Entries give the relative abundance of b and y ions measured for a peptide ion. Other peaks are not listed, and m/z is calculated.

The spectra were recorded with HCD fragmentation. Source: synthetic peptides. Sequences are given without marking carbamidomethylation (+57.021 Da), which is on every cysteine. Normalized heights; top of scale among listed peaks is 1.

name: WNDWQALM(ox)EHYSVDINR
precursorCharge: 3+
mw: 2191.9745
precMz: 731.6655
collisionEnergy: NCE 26
#mass/charge,Int.,annotation
175.119,0.06,y1
301.130,0.29,b2
402.246,0.20,y3
416.156,0.33,b3
502.251,0.06,y8(2+)
517.273,0.07,y4
566.773,0.07,y9(2+)
640.290,0.44,y10(2+)
696.832,0.41,y11(2+)
703.373,0.51,y6
796.380,0.74,y13(2+)
866.437,0.20,y7
889.420,0.67,y14(2+)
946.933,1.00,y15(2+)
1003.496,0.09,y8
1003.955,0.61,y16(2+)
1132.538,0.07,y9

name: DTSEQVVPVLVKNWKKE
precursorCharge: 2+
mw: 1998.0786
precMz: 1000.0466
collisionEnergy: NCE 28
#mass/charge,Int.,annotation
217.082,0.05,b2
276.155,0.11,y2
404.250,0.04,y3
433.157,0.07,b4
561.215,0.18,b5
590.330,0.03,y4
620.874,0.02,y10(2+)
660.284,0.48,b6
670.408,0.03,y11(2+)
704.373,0.07,y5
719.943,0.02,y12(2+)
759.352,0.26,b7
783.972,0.04,y13(2+)
832.468,0.12,y6
848.493,0.04,y14(2+)
892.009,0.05,y15(2+)
926.520,0.18,b16(2+)
931.536,0.07,y7
942.533,0.10,y16(2+)
955.473,0.04,b9
1044.620,0.07,y8
1068.557,0.02,b10
1167.626,0.02,b11
1240.741,1.00,y10
1339.810,0.28,y11
1438.878,0.09,y12
1595.843,0.02,b14

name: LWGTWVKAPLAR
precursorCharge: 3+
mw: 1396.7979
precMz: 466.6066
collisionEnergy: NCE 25
#mass/charge,Int.,annotation
228.650,0.02,y4(2+)
300.171,0.13,b2
456.293,0.09,y4
470.790,0.04,y8(2+)
521.314,0.04,y9(2+)
527.330,0.10,y5
549.825,1.00,y10(2+)
642.864,0.63,y11(2+)
655.425,0.10,y6
754.493,0.03,y7

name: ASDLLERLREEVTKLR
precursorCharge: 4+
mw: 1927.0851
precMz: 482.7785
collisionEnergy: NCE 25
#mass/charge,Int.,annotation
159.076,0.13,b2
175.119,0.01,y1
259.176,0.02,y4(2+)
274.103,0.02,b3
288.203,0.03,y2
308.711,0.05,y5(2+)
416.298,0.03,y3
433.933,0.05,y10(3+)
476.948,0.02,y11(3+)
514.642,0.08,y12(3+)
517.346,0.02,y4
552.337,0.16,y13(3+)
585.332,0.03,b15(3+)
590.679,0.97,y14(3+)
619.690,1.00,y15(3+)
656.846,0.05,b11(2+)
706.381,0.03,b12(2+)
756.904,0.02,b13(2+)

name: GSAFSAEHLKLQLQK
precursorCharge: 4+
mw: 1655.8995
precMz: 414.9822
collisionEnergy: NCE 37
#mass/charge,Int.,annotation
145.061,0.68,b2
147.113,0.80,y1
275.171,0.41,y2
336.550,0.05,y8(3+)
379.250,0.14,y6(2+)
388.255,0.41,y3
432.254,0.17,y11(3+)
435.792,0.09,y7(2+)
481.277,0.14,y12(3+)
504.322,0.67,y8(2+)
516.314,0.32,y4
568.843,0.27,y9(2+)
604.362,0.39,y10(2+)
629.398,0.67,y5
647.878,1.00,y11(2+)
721.412,0.05,y12(2+)
757.493,0.80,y6
870.577,0.62,y7
1007.636,0.14,y8

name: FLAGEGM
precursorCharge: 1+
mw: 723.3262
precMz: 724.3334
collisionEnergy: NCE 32
#mass/charge,Int.,annotation
150.058,0.23,y1
207.080,0.52,y2
261.160,1.00,b2
332.197,0.22,b3
336.122,0.12,y3
389.218,0.10,b4
393.144,0.09,y4
464.181,0.21,y5
518.261,0.06,b5
577.265,0.04,y6

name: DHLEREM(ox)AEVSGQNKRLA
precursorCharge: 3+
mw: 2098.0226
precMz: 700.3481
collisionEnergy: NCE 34
#mass/charge,Int.,annotation
203.139,0.01,y2
253.093,1.00,b2
301.193,0.02,y5(2+)
326.164,0.01,b5(2+)
359.240,0.09,y3
365.222,0.02,y6(2+)
366.177,0.19,b3
390.685,0.08,b6(2+)
393.733,0.11,y7(2+)
437.249,0.25,y8(2+)
464.203,0.18,b7(2+)
486.783,0.12,y9(2+)
495.220,0.04,b4
499.722,0.19,b8(2+)
551.304,0.02,y10(2+)
564.243,0.46,b9(2+)
586.823,0.02,y11(2+)
601.378,0.17,y5
613.777,0.08,b10(2+)
651.321,0.04,b5
657.293,0.03,b11(2+)
729.437,0.09,y6
780.363,0.03,b6
786.458,0.33,y7
802.912,0.05,y14(2+)
867.434,0.13,y15(2+)
873.490,0.77,y8
923.976,0.30,y16(2+)
927.399,0.03,b7
972.559,0.23,y9
998.436,0.02,b8
1101.601,0.05,y10
1127.479,0.08,b9
1172.638,0.04,y11
1226.547,0.02,b10

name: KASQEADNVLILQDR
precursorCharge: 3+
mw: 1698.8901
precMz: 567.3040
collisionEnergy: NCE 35
#mass/charge,Int.,annotation
175.119,0.36,y1
200.139,0.05,b2
266.148,0.03,y4(2+)
272.640,0.02,b5(2+)
287.171,0.01,b3
290.146,0.07,y2
308.158,0.02,b6(2+)
322.690,0.02,y5(2+)
365.672,0.02,b7(2+)
415.230,0.03,b4
418.204,0.32,y3
422.693,0.06,b8(2+)
472.228,0.07,b9(2+)
531.289,0.89,y4
544.273,0.10,b5
615.310,0.10,b6
644.373,1.00,y5
730.337,0.18,b7
750.886,0.32,y13(2+)
757.457,0.68,y6
786.405,0.60,y14(2+)
844.380,0.50,b8
856.525,0.02,y7
943.448,0.34,b9
1056.532,0.09,b10

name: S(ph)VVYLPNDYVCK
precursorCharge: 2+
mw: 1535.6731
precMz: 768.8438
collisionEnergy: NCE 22
#mass/charge,Int.,annotation
147.113,0.02,y1
267.074,0.07,b2
307.143,0.04,y2
366.142,0.39,b3
406.212,0.02,y3
448.203,0.02,y7(2+)
504.745,0.03,y8(2+)
529.206,0.20,b4
569.275,0.02,y4
586.276,0.03,y9(2+)
635.810,0.09,y10(2+)
642.290,0.10,b5
798.345,0.01,y6
895.398,1.00,y7
1008.482,0.39,y8
1171.545,0.46,y9
1270.614,0.05,y10

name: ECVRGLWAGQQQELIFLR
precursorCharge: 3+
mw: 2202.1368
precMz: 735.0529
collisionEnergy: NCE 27
#mass/charge,Int.,annotation
175.119,0.24,y1
274.681,0.01,y4(2+)
288.203,0.24,y2
290.081,0.10,b2
331.223,0.02,y5(2+)
389.149,0.01,b3
435.271,1.00,y3
451.221,0.12,b7(2+)
459.774,0.06,y7(2+)
486.740,0.25,b8(2+)
515.250,0.11,b9(2+)
523.803,0.07,y8(2+)
545.250,0.11,b4
548.355,0.63,y4
579.280,0.14,b10(2+)
587.833,0.03,y9(2+)
602.271,0.03,b5
616.343,0.02,y10(2+)
643.309,0.19,b11(2+)
651.862,0.02,y11(2+)
661.440,0.75,y5
707.338,0.14,b12(2+)
715.356,0.41,b6
744.902,0.07,y12(2+)
771.860,0.19,b13(2+)
790.482,0.90,y6
828.402,0.08,b14(2+)
884.944,0.03,b15(2+)
901.435,0.55,b7
908.005,0.05,y15(2+)
918.541,0.97,y7
957.539,0.07,y16(2+)
972.472,0.68,b8
1029.493,0.35,b9
1046.599,0.54,y8
1157.552,0.41,b10
1174.658,0.05,y9
1231.679,0.18,y10
1285.611,0.13,b11
1302.716,0.08,y11
1413.669,0.02,b12
1542.712,0.01,b13

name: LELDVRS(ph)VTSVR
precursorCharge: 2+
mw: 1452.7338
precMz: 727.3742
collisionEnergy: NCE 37
#mass/charge,Int.,annotation
175.119,1.00,y1
243.134,0.39,b2
274.187,0.11,y2
356.218,0.04,b3
361.219,0.14,y3
462.267,0.16,y4
471.245,0.09,b4
492.255,0.30,y8(2+)
549.769,0.05,y9(2+)
561.336,0.15,y5
606.311,0.04,y10(2+)
726.414,0.12,b6

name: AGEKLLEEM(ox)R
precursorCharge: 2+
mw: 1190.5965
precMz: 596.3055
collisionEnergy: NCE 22
#mass/charge,Int.,annotation
129.066,0.05,b2
175.119,0.10,y1
258.108,0.11,b3
322.154,0.44,y2
386.203,0.32,b4
451.197,0.43,y3
467.755,0.50,y7(2+)
499.287,0.65,b5
532.276,0.27,y8(2+)
560.787,0.28,y9(2+)
580.240,0.62,y4
612.372,0.50,b6
693.324,1.00,y5
741.414,0.40,b7
806.408,0.79,y6
870.457,0.36,b8
1017.492,0.07,b9